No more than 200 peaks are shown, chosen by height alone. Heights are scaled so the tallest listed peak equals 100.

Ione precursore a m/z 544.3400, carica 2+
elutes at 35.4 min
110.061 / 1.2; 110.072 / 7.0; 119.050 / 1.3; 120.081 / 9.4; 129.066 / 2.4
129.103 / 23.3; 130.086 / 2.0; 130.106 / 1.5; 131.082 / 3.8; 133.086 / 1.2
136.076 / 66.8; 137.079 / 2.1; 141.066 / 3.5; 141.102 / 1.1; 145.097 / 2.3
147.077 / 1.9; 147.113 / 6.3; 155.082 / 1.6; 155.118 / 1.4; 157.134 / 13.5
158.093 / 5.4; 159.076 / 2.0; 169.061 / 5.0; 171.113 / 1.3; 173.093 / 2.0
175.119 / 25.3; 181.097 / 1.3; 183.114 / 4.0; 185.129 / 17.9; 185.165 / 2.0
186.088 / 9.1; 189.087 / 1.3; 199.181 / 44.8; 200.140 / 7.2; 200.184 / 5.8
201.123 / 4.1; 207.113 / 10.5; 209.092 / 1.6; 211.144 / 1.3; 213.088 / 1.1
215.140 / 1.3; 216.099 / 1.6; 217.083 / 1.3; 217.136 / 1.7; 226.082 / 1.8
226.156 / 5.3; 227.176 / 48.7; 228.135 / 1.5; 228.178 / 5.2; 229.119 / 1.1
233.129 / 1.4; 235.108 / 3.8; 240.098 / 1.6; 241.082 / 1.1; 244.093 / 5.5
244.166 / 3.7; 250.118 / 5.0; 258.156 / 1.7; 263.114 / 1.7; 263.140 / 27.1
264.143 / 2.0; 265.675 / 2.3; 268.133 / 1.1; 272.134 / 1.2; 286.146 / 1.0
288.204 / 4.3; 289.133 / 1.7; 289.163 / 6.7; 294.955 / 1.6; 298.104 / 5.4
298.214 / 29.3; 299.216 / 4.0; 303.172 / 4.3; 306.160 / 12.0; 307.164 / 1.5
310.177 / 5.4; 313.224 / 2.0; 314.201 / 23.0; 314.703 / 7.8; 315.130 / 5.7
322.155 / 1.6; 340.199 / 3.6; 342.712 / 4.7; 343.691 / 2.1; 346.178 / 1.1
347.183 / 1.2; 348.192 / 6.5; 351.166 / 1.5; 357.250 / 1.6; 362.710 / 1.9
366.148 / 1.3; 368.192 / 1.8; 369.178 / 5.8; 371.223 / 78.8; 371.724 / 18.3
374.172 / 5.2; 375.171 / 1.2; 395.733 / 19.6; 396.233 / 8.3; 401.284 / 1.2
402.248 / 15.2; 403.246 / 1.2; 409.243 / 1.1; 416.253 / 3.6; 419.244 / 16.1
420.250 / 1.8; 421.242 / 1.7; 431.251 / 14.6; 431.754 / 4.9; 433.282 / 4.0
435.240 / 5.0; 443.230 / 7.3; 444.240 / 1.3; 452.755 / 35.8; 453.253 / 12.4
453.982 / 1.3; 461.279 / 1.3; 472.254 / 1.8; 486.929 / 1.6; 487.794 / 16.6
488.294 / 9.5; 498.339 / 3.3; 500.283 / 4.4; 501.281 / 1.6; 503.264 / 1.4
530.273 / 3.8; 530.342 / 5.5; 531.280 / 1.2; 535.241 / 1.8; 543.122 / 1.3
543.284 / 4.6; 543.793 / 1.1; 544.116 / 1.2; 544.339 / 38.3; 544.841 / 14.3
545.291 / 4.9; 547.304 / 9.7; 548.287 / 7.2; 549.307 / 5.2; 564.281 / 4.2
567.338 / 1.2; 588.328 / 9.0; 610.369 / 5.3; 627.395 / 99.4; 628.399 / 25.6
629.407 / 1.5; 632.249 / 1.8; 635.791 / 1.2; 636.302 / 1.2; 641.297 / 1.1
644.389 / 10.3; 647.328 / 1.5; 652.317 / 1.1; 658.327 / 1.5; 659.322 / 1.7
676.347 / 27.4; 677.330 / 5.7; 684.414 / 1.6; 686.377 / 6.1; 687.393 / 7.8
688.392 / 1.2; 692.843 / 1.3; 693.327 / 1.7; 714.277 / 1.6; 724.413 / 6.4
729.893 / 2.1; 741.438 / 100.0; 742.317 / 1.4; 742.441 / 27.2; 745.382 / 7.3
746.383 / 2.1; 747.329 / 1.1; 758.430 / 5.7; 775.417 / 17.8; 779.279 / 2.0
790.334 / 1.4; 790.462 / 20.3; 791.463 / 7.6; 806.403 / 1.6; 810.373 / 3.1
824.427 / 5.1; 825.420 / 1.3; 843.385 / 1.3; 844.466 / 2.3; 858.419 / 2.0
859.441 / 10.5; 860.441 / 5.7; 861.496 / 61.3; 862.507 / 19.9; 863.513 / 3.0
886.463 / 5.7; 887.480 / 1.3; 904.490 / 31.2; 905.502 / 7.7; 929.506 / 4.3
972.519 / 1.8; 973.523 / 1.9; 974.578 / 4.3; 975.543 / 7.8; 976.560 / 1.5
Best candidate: LLAYPKLNR
Assignment confidence: 90%
PTMs: none
Chemical formula: C51H86N14O12
Calculated mass: 1086.6550 Da
Intensity explained: 47%
Bond coverage: 8 of 8
Taxon: Homo sapiens
Neutral mass: 1086.665 Da
Identified fragments:
y(5)	627.395
imm(Y)	136.076
y(7)	861.496
b(2)	227.176
a(2)	199.181
precursor++	544.339
b(3)	298.214
y(5) isotope	628.399
y(1)	175.119
y(5)++	314.201
y(6)	790.462
y(7) isotope	862.507
y(6)++	395.733
internal LA	185.129
y(8)++	487.794
y(3)	402.248
y(7)++	431.251
precursor++ isotope	544.841
internal LA-CO	157.134
internal AY-CO	207.113
y(8)++ isotope	488.294
y(6)++ isotope	396.233
y(5)++ isotope	314.703
y(6) isotope	791.463
internal LN-CO	200.140
y(2)	289.163
internal LAY	348.192
a(2) isotope	200.184
y(4)	530.342
y(1)-NH3	158.093
y(5)-NH3	610.369
internal PK	226.156
b(2) isotope	228.178
y(7)++ isotope	431.754
y(8)	974.578
b(3) isotope	299.216
a(4)	433.282
internal AY	235.108
y(7) 2nd isotope	863.513
y(4)++	265.675
y(7)-NH3	844.466
imm(Y) isotope	137.079
internal LN	228.135
y(5) 2nd isotope	629.407
b(4)	461.279
y(2)-NH3	272.134

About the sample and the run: The sample derives from Homo sapiens. The proteins were cleaved with trypsin. The method of fragmentation was HCD.